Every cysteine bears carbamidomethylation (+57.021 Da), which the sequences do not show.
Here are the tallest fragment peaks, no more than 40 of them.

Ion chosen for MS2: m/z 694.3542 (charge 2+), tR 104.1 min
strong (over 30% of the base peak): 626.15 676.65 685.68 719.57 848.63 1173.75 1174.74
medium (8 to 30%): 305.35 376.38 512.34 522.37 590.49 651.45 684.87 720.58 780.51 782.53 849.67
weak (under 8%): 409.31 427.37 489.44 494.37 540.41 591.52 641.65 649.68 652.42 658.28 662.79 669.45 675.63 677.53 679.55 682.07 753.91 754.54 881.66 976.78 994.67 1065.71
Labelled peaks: y3 (305.35), y4 (376.38), y5 (489.44), y6 (590.49), y7 (719.57), y8 (848.63), y11 (1173.75), b4 (427.37), b5 (540.41), b6 (669.45), b4-H2O (409.31), b5-H2O (522.37), b6-H2O (651.45), b7-H2O (780.51), b8-H2O (881.66), b9-H2O (994.67), b10-H2O (1065.71), a5 (512.34), precursor-H2O++ (685.68), y6 13C (591.52), b6-H2O 13C (652.42), y7 13C (720.58), y8 13C (849.67), y11 13C (1174.74)
Top candidate: TID(-18.01)DLEETLASAK (tentative, 45%); alternatively TIDD(-18.01)LEETLASAK (tentative, 40%)
Neutral mass: 1386.694 Da

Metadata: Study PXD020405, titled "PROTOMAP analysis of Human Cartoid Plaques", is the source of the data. The analysed material came from Homo sapiens. Sample conditions: material: carotid atherosclerotic plaque tissue; clinical group: carotid atherosclerosis; method: SDS-PAGE in-gel tryptic digest, label-free LC-MS/MS; fraction: gel band 14. Enzyme: trypsin. Fragmentation mode: CID. Fragment m/z values are accurate only to about 0.5.